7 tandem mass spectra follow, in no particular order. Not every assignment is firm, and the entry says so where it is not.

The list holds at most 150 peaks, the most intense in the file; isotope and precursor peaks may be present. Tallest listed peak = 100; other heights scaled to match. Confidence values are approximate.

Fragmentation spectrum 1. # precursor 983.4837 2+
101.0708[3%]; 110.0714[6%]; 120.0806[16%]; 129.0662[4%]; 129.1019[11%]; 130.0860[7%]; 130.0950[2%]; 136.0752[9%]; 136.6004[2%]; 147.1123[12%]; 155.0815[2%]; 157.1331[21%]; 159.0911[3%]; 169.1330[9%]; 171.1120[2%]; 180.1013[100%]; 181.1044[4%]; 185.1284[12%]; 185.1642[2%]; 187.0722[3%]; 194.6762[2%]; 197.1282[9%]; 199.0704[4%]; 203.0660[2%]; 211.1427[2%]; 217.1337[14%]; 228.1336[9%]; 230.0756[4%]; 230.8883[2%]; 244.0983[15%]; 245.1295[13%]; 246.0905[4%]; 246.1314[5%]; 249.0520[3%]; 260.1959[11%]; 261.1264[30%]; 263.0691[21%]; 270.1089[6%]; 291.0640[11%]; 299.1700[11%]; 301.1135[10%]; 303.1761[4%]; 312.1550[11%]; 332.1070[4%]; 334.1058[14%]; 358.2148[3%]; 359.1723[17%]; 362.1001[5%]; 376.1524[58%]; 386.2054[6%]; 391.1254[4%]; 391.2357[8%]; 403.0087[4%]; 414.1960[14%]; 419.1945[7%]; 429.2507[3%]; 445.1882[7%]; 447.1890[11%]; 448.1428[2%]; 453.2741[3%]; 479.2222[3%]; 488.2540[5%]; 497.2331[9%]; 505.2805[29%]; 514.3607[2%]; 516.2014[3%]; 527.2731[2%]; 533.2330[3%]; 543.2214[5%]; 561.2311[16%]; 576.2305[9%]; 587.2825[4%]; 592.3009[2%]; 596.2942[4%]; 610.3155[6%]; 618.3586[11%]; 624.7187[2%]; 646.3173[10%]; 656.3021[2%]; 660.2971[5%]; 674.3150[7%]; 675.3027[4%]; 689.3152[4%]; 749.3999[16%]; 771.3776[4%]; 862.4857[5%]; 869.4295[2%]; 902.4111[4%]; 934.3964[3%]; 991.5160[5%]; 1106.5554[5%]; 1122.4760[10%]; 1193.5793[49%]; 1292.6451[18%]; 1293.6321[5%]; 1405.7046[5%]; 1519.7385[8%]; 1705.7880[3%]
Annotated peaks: no ion series assigned
ID: no confident match

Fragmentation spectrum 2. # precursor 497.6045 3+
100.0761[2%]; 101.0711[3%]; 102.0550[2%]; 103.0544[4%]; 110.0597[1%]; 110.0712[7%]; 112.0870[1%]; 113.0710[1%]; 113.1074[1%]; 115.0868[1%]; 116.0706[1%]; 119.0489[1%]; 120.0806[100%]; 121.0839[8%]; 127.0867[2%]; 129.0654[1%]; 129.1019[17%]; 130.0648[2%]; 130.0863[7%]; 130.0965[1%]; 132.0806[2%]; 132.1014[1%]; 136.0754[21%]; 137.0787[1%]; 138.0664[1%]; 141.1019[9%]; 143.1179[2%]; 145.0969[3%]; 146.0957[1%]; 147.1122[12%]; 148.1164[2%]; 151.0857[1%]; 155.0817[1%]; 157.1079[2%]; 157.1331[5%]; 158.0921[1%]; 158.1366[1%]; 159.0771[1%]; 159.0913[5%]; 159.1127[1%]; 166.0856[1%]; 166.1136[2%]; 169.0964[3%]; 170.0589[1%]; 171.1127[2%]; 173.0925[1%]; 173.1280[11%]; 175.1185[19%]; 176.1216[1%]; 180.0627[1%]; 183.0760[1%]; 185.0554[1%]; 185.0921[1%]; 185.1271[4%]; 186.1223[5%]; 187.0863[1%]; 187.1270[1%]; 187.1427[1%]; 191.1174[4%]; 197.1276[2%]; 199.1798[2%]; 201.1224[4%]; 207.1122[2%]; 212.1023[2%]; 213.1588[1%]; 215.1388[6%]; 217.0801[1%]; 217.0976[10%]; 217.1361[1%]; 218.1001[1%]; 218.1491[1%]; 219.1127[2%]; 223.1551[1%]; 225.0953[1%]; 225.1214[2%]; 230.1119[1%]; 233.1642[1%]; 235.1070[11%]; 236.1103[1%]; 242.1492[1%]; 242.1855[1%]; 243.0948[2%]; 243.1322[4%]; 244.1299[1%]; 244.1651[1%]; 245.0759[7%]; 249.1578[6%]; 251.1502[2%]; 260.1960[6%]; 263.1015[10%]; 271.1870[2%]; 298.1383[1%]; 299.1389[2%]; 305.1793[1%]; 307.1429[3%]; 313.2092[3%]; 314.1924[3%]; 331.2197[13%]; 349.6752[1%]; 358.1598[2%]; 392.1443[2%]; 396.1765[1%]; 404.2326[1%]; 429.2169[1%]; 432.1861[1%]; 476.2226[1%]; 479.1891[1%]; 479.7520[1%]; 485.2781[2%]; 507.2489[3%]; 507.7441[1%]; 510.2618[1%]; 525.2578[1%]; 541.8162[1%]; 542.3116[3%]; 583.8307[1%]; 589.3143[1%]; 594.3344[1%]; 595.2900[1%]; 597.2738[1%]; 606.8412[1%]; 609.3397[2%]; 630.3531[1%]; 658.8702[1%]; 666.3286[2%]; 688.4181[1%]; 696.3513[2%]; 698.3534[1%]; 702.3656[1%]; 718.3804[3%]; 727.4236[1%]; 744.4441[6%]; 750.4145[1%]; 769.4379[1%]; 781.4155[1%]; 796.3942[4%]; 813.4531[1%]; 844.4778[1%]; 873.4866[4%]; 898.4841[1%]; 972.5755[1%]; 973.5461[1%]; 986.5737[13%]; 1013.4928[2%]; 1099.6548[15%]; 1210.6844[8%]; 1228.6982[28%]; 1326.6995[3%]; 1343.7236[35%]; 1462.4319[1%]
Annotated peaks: {"175.1185": "y1 +R", "331.2197": "y2 +R", "166.1136": "y2^2", "744.4441": "y5 +K[+57.0215]ID", "873.4866": "y6 +E", "986.5737": "y7 +L", "1099.6548": "y8 +L", "1228.6982": "y9 +E", "1343.7236": "y10 +D", "263.1015": "b2 +FD", "392.1443": "b3 +E", "157.1079": "y1-H2O", "158.0921": "y1-NH3", "313.2092": "y2-H2O", "314.1924": "y2-NH3", "429.2169": "y3-NH3", "727.4236": "y5-NH3", "485.2781": "y7-NH3^2", "541.8162": "y8-NH3^2", "1210.6844": "y9-H2O", "1326.6995": "y10-NH3", "235.1070": "a2", "215.1388": "internal EL-CO", "217.0801": "internal DE-CO", "225.1214": "internal EL-H2O", "243.1322": "internal EL", "245.0759": "internal DE", "358.1598": "internal DEL", "102.0550": "E immonium", "112.0870": "R-NH3 immonium", "120.0806": "F immonium", "121.0839": "F immonium isotope", "176.1216": "y1 isotope", "236.1103": "a2 isotope"}
ID: FDELLEK[+57.0215]IDRR
Est. probability: 75%

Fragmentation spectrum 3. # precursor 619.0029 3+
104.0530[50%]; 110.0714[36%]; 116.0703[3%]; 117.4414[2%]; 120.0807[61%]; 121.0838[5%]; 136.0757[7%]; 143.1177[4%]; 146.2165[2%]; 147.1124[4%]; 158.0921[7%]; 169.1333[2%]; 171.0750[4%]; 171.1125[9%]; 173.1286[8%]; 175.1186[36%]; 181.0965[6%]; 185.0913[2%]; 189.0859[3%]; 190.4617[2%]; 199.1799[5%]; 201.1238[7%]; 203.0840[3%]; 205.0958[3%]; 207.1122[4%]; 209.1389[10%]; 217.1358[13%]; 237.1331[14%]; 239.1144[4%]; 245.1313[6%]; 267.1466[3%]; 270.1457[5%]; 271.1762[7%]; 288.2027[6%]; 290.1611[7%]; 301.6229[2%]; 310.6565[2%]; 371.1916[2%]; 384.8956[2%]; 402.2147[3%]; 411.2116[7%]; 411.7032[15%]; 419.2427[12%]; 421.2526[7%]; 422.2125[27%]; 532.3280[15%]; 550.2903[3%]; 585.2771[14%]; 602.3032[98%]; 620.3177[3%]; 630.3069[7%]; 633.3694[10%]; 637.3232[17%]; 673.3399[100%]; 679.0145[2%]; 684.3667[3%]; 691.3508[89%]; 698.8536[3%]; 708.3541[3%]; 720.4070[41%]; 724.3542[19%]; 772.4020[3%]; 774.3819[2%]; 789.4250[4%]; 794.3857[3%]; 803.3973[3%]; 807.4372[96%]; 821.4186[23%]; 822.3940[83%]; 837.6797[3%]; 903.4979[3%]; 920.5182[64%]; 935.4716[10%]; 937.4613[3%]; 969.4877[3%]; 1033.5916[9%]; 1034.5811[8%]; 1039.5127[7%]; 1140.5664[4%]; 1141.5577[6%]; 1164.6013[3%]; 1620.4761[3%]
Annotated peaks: no ion series assigned
ID: unknown

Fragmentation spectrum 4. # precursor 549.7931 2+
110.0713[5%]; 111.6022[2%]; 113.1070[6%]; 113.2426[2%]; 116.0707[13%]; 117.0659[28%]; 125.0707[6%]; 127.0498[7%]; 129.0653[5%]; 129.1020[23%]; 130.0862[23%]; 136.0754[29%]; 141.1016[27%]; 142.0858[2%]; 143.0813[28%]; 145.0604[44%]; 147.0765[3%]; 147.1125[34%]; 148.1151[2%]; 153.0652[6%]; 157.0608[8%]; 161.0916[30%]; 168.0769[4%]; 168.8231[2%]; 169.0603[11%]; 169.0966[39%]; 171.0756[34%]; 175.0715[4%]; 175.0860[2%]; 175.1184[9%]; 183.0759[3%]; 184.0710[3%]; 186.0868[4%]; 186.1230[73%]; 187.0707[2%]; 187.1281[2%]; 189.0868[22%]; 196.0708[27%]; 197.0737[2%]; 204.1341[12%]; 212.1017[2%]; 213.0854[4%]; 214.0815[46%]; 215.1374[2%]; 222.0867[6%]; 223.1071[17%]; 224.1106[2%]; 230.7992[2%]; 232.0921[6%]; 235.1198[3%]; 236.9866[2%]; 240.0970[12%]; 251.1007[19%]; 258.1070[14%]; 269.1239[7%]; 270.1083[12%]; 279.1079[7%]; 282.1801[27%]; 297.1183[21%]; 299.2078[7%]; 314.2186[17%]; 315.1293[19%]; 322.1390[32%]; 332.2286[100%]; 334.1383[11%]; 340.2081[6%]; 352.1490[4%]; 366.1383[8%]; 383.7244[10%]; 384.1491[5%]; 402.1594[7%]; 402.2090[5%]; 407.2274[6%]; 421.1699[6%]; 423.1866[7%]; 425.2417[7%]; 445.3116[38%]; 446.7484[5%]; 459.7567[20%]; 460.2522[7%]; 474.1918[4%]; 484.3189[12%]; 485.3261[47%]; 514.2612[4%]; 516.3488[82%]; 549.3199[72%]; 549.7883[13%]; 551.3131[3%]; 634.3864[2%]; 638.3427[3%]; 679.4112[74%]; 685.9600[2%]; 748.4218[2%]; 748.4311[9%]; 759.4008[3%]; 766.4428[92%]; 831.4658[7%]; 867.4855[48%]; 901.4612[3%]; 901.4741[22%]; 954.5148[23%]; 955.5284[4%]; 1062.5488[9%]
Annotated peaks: {"147.1125": "y1 +K", "332.2286": "y2 +K[+57.0215]", "445.3116": "y3 +I", "516.3488": "y4 +A", "679.4112": "y5 +Y", "340.2081": "y5^2", "766.4428": "y6 +S", "383.7244": "y6^2", "867.4855": "y7 +T", "954.5148": "y8 +S", "145.0604": "b2 +GS", "232.0921": "b3 +S", "129.1020": "y1-H2O", "130.0862": "y1-NH3", "314.2186": "y2-H2O", "748.4311": "y6-H2O", "425.2417": "y7-H2O^2", "127.0498": "b2-H2O", "214.0815": "b3-H2O", "315.1293": "b4-H2O", "402.1594": "b5-H2O", "117.0659": "a2", "549.7883": "p^2", "147.0765": "internal SS-CO", "157.0608": "internal SS-H2O", "161.0916": "internal ST-CO", "171.0756": "internal ST-H2O", "175.0715": "internal SS", "189.0868": "internal ST", "223.1071": "internal SY-CO", "251.1007": "internal SY", "299.2078": "internal IK[+57.0215]", "322.1390": "internal SYA", "334.1383": "internal TSY-H2O", "352.1490": "internal TSY", "423.1866": "internal TSYA", "136.0754": "Y immonium", "148.1151": "y1 isotope", "224.1106": "internal SY-CO isotope"}
ID: GSSTSYAIK[+57.0215]K
Est. probability: 75%

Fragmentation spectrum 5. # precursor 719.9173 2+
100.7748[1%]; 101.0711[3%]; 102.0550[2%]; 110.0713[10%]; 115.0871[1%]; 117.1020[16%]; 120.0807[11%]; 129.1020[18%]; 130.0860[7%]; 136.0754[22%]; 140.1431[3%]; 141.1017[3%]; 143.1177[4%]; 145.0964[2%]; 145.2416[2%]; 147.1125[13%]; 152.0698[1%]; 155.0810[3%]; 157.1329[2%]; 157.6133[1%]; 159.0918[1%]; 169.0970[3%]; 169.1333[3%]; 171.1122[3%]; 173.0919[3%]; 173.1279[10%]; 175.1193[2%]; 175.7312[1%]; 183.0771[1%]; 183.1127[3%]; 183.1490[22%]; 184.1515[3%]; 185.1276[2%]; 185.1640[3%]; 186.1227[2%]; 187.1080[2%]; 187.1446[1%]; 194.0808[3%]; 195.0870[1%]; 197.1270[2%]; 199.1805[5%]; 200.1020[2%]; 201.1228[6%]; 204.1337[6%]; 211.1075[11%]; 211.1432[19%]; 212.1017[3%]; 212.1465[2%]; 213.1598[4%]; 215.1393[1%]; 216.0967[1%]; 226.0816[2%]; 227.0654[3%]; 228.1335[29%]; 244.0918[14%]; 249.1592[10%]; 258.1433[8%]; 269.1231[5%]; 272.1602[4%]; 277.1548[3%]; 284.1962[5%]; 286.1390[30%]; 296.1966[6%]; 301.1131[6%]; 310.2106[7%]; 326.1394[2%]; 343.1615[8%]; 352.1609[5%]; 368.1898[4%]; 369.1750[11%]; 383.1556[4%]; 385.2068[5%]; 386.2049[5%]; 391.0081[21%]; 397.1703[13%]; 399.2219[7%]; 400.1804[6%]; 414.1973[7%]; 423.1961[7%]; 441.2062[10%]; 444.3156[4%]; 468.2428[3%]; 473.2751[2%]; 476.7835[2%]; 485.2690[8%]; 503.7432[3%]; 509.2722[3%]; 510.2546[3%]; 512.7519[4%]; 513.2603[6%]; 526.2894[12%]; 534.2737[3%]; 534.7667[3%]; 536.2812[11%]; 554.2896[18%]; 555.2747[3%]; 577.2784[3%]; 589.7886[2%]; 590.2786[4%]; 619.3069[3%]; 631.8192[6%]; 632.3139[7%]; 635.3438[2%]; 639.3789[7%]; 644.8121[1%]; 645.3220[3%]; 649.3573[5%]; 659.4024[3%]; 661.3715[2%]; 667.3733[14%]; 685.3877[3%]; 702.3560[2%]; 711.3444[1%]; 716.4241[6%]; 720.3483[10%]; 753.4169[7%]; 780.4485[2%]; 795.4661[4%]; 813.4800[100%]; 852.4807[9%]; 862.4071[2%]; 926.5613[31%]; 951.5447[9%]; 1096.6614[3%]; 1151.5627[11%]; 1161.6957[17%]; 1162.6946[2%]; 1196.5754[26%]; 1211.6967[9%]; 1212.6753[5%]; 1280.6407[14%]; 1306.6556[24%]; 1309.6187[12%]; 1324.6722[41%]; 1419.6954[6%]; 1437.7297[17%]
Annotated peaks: {"147.1125": "y1 +K", "444.3156": "y4 +ALL", "659.4024": "y7 +GGT", "716.4241": "y8 +G", "813.4800": "y9 +P", "926.5613": "y10 +L", "1096.6614": "y12 +GI", "1211.6967": "y13 +D", "228.1335": "b2 +VQ", "343.1615": "b3 +D", "400.1804": "b4 +G", "513.2603": "b5 +I", "129.1020": "y1-H2O", "130.0860": "y1-NH3", "795.4661": "y9-H2O", "661.3715": "y14-H2O^2", "211.1075": "b2-NH3", "383.1556": "b4-NH3", "485.2690": "a5", "212.1017": "internal PGG", "216.0967": "internal GGT", "269.1231": "internal PGGG", "284.1962": "internal GIL", "286.1390": "internal DGI", "301.1131": "internal QDG", "399.2219": "internal DGIL", "414.1973": "internal QDGI", "441.2062": "internal PGGGTA", "101.0711": "Q immonium"}
ID: VQDGILPGGGTALLK
Est. probability: 99%
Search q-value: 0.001
Protein: Chaperone ATPase (DASC09_038760, A0AAV5QPB2)
Residues: 429-443
Cleavage: one end was not made by the enzyme
Residues the ladder does not order: V1-Q2, G9-T11, A12-L14

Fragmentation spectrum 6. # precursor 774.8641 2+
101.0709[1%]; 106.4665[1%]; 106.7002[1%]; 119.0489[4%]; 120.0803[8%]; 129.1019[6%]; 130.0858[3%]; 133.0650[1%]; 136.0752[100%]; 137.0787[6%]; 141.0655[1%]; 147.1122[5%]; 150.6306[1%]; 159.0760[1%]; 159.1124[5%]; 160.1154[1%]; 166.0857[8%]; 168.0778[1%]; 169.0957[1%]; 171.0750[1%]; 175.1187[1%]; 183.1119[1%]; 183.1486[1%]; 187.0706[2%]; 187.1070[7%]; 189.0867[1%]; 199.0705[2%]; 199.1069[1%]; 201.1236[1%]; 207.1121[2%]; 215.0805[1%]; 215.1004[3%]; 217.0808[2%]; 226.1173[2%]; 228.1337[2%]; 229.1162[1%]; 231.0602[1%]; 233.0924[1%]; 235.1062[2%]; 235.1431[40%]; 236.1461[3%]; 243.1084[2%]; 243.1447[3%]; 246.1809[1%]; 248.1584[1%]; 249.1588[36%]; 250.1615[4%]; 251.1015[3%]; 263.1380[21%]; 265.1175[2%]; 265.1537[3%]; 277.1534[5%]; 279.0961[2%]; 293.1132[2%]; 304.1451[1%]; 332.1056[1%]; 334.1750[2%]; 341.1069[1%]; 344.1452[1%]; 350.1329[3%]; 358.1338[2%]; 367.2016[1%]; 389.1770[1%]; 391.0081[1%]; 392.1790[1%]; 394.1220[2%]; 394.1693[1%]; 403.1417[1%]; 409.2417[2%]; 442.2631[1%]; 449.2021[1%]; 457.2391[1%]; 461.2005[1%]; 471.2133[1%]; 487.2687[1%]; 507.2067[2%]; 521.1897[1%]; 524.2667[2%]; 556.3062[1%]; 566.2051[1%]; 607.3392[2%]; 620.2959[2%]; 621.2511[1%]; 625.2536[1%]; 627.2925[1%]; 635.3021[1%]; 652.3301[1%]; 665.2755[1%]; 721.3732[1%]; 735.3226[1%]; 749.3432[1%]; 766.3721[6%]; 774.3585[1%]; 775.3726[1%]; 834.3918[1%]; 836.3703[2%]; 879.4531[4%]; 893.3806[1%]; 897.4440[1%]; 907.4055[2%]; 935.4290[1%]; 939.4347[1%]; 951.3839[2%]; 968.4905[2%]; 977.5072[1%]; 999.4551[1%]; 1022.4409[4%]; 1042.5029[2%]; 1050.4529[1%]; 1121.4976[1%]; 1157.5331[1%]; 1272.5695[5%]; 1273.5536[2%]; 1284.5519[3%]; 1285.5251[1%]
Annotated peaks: {"147.1122": "y1 +K", "246.1809": "y2 +V", "409.2417": "y3 +Y", "524.2667": "y4 +D", "652.3301": "y5 +Q", "766.3721": "y6 +N", "879.4531": "y7 +L", "1042.5029": "y8 +Y", "1157.5331": "y9 +D", "1272.5695": "y10 +D", "277.1534": "b2 +YI", "392.1790": "b3 +D", "507.2067": "b4 +D", "129.1019": "y1-H2O", "130.0858": "y1-NH3", "635.3021": "y5-NH3", "749.3432": "y6-NH3", "1285.5251": "b10-H2O", "249.1588": "a2", "201.1236": "internal ID-CO", "228.1337": "internal LN", "229.1162": "internal ID", "231.0602": "internal DD", "235.1431": "internal YV-CO", "243.1084": "internal NQ", "251.1015": "internal DY-CO", "263.1380": "internal YV", "279.0961": "internal DY", "344.1452": "internal IDD", "358.1338": "internal NQD", "394.1220": "internal DDY", "101.0709": "Q immonium", "136.0752": "Y immonium", "137.0787": "Y immonium isotope", "236.1461": "internal YV-CO isotope", "250.1615": "a2 isotope"}
ID: YIDDYLNQDYVK
Est. probability: 99%
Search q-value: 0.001
Protein: Carboxypeptidase (DASC09_019470, A0AAV5QJ30)
Residues: 399-410
Cleavage: one end was not made by the enzyme
Residues the ladder does not order: Y1-I2

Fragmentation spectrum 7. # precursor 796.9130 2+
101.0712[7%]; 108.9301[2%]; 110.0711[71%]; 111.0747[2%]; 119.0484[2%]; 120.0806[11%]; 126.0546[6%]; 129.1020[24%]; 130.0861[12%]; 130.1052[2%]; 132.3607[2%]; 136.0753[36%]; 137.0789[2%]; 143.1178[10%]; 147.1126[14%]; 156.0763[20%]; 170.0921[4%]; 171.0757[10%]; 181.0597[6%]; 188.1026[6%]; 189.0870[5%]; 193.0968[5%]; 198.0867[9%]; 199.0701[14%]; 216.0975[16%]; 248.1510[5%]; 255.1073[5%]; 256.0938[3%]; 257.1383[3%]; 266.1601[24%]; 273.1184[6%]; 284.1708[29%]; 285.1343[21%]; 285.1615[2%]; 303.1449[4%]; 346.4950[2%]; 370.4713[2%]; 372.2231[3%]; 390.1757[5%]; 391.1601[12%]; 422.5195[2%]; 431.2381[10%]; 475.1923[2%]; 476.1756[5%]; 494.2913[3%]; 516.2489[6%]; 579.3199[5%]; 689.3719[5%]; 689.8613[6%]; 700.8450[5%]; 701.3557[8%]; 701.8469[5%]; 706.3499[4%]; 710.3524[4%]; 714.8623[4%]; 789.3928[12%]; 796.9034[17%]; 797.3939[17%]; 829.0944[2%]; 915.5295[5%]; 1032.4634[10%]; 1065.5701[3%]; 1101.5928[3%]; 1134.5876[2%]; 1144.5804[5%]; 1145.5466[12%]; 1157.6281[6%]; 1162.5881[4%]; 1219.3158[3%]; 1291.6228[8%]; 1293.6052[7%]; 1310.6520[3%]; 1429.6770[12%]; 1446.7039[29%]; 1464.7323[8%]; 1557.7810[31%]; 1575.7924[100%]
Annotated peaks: {"147.1126": "y1 +K", "284.1708": "y2 +H", "431.2381": "y3 +F", "915.5295": "y7", "1157.6281": "y10 +GGQ", "579.3199": "y10^2", "689.3719": "y12^2 +GY", "1464.7323": "y13 +S", "216.0975": "b2 +QS", "273.1184": "b3 +G", "1162.5881": "b11", "1446.7039": "b13 +FH", "129.1020": "y1-H2O", "130.0861": "y1-NH3", "266.1601": "y2-H2O", "198.0867": "b2-H2O", "199.0701": "b2-NH3", "255.1073": "b3-H2O", "256.0938": "b3-NH3", "475.1923": "b5-H2O", "476.1756": "b5-NH3", "1032.4634": "b10-NH3", "516.2489": "b10-H2O^2", "1144.5804": "b11-H2O", "1145.5466": "b11-NH3", "1291.6228": "b12-H2O", "1429.6770": "b13-NH3", "714.8623": "b13-H2O^2", "101.0712": "a1", "188.1026": "a2", "1134.5876": "a11", "257.1383": "internal FH-CO", "285.1343": "internal FH", "372.2231": "internal QTK[+14.0157]", "110.0711": "H immonium", "120.0806": "F immonium", "136.0753": "Y immonium", "111.0747": "H immonium isotope", "130.1052": "y1-H2O isotope", "137.0789": "Y immonium isotope"}
ID: QSGYGGQTK[+14.0157]QIFHK
Est. probability: 85%
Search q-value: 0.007
Protein: Ribosomal 60S subunit protein L42B (DASC09_056540, A0AAV5QVU4)
Residues: 47-60
Residues the ladder does not order: G5-Q7, T8-I11

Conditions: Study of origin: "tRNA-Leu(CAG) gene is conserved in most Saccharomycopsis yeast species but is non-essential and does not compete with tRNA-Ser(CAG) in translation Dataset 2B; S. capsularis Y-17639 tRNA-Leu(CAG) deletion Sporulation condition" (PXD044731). Species sampled: Saccharomycopsis capsularis. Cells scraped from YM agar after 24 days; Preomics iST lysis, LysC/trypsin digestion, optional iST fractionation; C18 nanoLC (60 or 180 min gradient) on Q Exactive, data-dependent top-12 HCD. Enzymatic digestion was performed using trypsin. Spectrometer: Q Exactive. Note that fragments of known charge are reported as if singly charged.